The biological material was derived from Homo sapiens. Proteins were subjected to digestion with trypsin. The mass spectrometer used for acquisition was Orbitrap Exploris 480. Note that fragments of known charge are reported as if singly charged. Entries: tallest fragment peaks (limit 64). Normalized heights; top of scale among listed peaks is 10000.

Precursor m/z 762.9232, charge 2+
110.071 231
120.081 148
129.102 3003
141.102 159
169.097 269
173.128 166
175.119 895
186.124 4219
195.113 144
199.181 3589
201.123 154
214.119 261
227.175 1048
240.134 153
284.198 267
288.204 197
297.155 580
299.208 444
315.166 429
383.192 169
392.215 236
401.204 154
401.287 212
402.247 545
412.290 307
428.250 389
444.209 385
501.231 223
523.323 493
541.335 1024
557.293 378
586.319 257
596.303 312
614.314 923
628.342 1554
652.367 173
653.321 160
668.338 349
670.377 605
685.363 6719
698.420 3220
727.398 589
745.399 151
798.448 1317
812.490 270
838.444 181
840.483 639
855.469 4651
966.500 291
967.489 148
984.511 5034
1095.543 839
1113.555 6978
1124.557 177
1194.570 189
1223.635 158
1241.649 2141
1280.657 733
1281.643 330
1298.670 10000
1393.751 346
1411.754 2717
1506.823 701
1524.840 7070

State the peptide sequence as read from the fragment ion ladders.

Charge 2+ and m/z 762.9232 put the neutral mass of the precursor at 1523.832 Da.

y series, C-terminal residue first, counted from water plus a proton (19.018):
y1 175.119: +156.101 = R
y2 288.204: +113.085 = L/I
y3 402.247: +114.043 = N
y5 628.342: +226.095 = tentatively E + P, order unknown
y6 685.363: +57.021 = G
y7 798.448: +113.085 = L/I
y8 855.469: +57.021 = G
y9 984.511: +129.042 = E
y10 1113.555: +129.044 = E
y11 1241.649: +128.094 = K
y12 1298.670: +57.021 = G
y13 1411.754: +113.084 = L/I
Mass difference, last y ion to MH+: 113.09 = L/I

The b-ion series, read from the N-terminus, with a start of 1.007 (one proton):
b2 227.175: +226.168 = tentatively L/I + L/I
b3 284.198: +57.023 = G
b4 412.290: +128.092 = K
b5 541.335: +129.045 = E
b6 670.377: +129.042 = E
b7 727.398: +57.021 = G
b8 840.483: +113.085 = L/I

Reading, N- to C-terminus: LLGKEEGLG{226.095}NLR (unresolved stretches are given as masses). Any L could be I.

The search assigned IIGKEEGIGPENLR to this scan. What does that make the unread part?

The gap of 226.095 is PE, calculated 226.095.
Peptide mass: 1523.831 Da (calculated).

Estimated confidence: 99%
Interpreted peaks:
175.119,y1
186.124,internal GK
199.181,a2
227.175,b2
284.198,b3
288.204,y2
297.155,internal GKE-H2O
299.208,internal IGK
315.166,internal GKE
402.247,y3
412.290,b4
428.250,internal IGKE
444.209,internal GKEE
523.323,b5-H2O
541.335,b5
628.342,y5
652.367,b6-H2O
668.338,y6-NH3
670.377,b6
685.363,y6
727.398,b7
798.448,y7
812.490,a8
838.444,y8-NH3
840.483,b8
855.469,y8
966.500,y9-H2O
967.489,y9-NH3
984.511,y9
1095.543,y10-H2O
1113.555,y10
1223.635,y11-H2O
1241.649,y11
1280.657,y12-H2O
1281.643,y12-NH3
1298.670,y12
1393.751,y13-H2O
1411.754,y13
1524.840,precursor